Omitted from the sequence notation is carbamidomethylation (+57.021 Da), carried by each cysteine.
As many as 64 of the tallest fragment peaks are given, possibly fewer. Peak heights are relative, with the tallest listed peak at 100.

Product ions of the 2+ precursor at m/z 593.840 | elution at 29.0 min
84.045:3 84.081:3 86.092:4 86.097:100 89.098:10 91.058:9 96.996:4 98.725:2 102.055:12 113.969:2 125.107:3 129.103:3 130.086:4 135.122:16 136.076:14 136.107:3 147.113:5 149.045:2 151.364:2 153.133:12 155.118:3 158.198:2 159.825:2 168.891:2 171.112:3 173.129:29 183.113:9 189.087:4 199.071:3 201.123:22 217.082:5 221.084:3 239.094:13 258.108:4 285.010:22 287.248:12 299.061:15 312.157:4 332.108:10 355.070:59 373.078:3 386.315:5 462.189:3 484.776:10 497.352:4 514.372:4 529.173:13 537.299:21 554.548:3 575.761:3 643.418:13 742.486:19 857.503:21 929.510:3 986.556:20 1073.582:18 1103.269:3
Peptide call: LSEDVEQVK(+6)K(+6) 0.99
Modifications: a heavy SILAC label on K9 and a heavy SILAC label on K10
Chemical formula: C38[13C]12H87N13O19
Explained intensity: 59%
Backbone bonds with an ion: 8 of 9
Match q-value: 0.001
Source protein: Syntaxin-1B (Stx1b, P61264)
Location: 46-55
Taxon: Mus musculus
Precursor neutral mass: 1185.665 Da
Residues whose order the peaks leave open: E3-D4
Annotation:
| m/z | ion |
|---|---|
| 84.045 | imm(E-H2O) |
| 86.097 | imm(L/I) |
| 102.055 | imm(E) |
| 135.122 | y1-H2O+ |
| 136.107 | y1-NH3+ |
| 153.133 | y1+ |
| 173.129 | a2+ |
| 183.113 | b2-H2O+ |
| 189.087 | internal SE-CO |
| 199.071 | internal SE-H2O |
| 201.123 | b2+ |
| 217.082 | internal SE |
| 258.108 | internal EQ |
| 287.248 | y2+ |
| 312.157 | b3-H2O+ |
| 332.108 | internal SED |
| 386.315 | y3+ |
| 484.776 | y8-H2O++ |
| 497.352 | y4-NH3+ |
| 514.372 | y4+ |
| 537.299 | y9++ |
| 643.418 | y5+ |
| 742.486 | y6+ |
| 986.556 | y8+ |
| 1073.582 | y9+ |

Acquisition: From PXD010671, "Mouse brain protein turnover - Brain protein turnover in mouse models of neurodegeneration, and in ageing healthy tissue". Sample organism: Mus musculus. Sample conditions: medium: heavy lysine (13C6-lysine) diet. Protease used: trypsin. Acquisition details: instrument Q Exactive, fragmentation HCD.